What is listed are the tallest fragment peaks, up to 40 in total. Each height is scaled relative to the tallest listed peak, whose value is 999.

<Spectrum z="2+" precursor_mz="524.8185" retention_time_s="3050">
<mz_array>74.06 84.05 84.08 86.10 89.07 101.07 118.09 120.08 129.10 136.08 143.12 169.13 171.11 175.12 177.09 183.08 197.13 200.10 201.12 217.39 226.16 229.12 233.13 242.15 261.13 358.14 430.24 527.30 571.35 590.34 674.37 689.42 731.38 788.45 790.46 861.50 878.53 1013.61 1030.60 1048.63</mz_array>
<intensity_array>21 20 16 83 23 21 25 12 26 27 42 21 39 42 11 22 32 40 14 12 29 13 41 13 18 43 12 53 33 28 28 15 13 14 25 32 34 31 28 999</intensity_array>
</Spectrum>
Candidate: GLATVIRYR (90%)
Modifications: none
Calculated mass: 1047.6189 Da
Mass error: +3.4 ppm
Share of listed intensity explained: 68%
Cleavages seen: 3 of 8
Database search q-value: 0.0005
Explained peaks:
- y1, 175.12
- y7, 878.53
- b2, 171.11
- b3, 242.15
- y4-17, 590.34
- y5-17, 689.42
- y6-17, 790.46
- y7-17, 861.50
- a2, 143.12
- precursor, 1048.63
- Imm-T, 74.06
- Imm-L/I, 86.10
- Imm-Y, 136.08

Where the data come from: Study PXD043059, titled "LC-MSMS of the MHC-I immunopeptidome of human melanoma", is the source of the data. The sample comes from Homo sapiens. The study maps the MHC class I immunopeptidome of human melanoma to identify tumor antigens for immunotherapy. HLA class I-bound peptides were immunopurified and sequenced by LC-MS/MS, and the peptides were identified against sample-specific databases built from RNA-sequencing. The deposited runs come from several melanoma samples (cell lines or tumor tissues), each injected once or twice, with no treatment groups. The sample: extract: MHC class I immunoprecipitated peptides. Data were acquired on peptides that had not been treated with a protease. Instrument used: orbitrap.